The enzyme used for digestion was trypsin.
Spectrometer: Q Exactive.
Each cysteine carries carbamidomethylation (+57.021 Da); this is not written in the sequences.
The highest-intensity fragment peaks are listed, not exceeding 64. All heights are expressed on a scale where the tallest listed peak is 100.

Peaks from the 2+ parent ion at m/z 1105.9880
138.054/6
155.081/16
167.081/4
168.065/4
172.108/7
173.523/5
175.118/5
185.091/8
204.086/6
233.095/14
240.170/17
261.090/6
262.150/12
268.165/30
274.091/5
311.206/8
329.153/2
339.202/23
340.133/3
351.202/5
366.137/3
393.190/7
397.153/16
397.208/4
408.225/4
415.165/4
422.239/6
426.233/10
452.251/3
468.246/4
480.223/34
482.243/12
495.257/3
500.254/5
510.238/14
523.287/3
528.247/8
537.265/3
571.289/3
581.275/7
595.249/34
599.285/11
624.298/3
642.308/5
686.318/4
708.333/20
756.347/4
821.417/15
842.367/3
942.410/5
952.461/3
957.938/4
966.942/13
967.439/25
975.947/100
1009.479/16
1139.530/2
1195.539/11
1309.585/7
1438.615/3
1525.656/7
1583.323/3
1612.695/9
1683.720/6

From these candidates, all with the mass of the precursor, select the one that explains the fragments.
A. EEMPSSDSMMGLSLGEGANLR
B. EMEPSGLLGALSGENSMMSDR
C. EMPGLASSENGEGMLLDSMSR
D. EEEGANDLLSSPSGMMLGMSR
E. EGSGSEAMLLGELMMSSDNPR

Answer: C, EMPGLASSENGEGMLLDSMSR. Matched ions (b and y): 1 for A, 3 for B, 22 for C, 3 for D and 1 for E.

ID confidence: 0.99
Fragment ions: 975.947 is y19^2; 480.223 is y4; 595.249 is y5; 268.165 is internal PGL; 967.439 is y19-17^2; 339.202 is internal PGLA; 708.333 is y6; 397.153 is b4-18; 155.081 is internal PG; 1009.479 is y9; 821.417 is y7; 233.095 is a2; 510.238 is b5-18; 966.942 is y19-18^2; 262.150 is y2; 599.285 is b6; 1195.539 is y11; 426.233 is internal PGLAS; 1612.695 is y15; 528.247 is b5; 1309.585 is y12; 393.190 is y3; 581.275 is b6-18; 1525.656 is y14; 261.090 is b2; 1683.720 is y16; 175.118 is y1; 500.254 is a5; 415.165 is b4; 686.318 is b7; 1438.615 is y13; 571.289 is a6; 952.461 is y8; 340.133 is b3-18; 842.367 is y16^2